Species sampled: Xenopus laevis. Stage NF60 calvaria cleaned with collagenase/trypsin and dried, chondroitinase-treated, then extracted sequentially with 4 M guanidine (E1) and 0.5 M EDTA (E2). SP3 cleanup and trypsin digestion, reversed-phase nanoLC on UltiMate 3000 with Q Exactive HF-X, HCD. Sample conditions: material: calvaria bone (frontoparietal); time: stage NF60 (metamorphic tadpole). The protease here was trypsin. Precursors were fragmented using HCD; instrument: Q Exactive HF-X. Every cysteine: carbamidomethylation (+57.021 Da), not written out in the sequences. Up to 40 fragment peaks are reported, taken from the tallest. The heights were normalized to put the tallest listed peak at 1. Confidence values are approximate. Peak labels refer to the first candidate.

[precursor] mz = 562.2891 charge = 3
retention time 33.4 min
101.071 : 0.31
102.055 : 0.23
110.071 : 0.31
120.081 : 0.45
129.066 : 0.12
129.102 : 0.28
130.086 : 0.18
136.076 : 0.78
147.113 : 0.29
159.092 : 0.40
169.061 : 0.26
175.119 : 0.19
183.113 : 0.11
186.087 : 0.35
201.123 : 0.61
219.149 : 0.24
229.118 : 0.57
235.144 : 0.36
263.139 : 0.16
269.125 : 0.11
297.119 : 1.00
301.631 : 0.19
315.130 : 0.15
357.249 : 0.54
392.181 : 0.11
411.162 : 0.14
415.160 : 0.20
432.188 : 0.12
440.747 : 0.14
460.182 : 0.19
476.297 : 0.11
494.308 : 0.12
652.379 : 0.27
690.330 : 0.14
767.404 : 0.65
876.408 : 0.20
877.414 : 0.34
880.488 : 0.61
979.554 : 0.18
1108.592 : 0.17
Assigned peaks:
m/z 147.11: y1 +K
m/z 357.25: y3 +PL
m/z 494.31: y4 +H
m/z 652.38: y6 +SA
m/z 767.40: y7 +D
m/z 880.49: y8 +L
m/z 440.75: y8++
m/z 979.55: y9 +V
m/z 1108.59: y10 +E
m/z 315.13: b3 +EGQ
m/z 129.10: y1-H2O
m/z 130.09: y1-NH3
m/z 476.30: y4-H2O
m/z 169.06: b2-H2O
m/z 297.12: b3-H2O
m/z 460.18: b4-H2O
m/z 102.06: a1
m/z 186.09: int(GQ)
m/z 201.12: int(VE-CO)
m/z 229.12: int(VE)
m/z 235.14: int(YV-CO)
m/z 263.14: int(YV)
m/z 392.18: int(YVE)
m/z 411.16: int(DSAH)
m/z 101.07: Imm-Q
m/z 110.07: Imm-H
m/z 136.08: Imm-Y
Proposed sequence: EGQYVEVLDSAHPLK - very high
Modified residues: none | Chemical formula: C75H117N19O25 | Theoretical neutral mass: 1683.8468 Da | Precursor error: -0.8 ppm | Cleavages seen: 9 of 14 | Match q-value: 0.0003 | Observed mass: 1683.845 Da | Order not shown by the fragments: E1-Q3, Y4-V5, S10-A11, P13-L14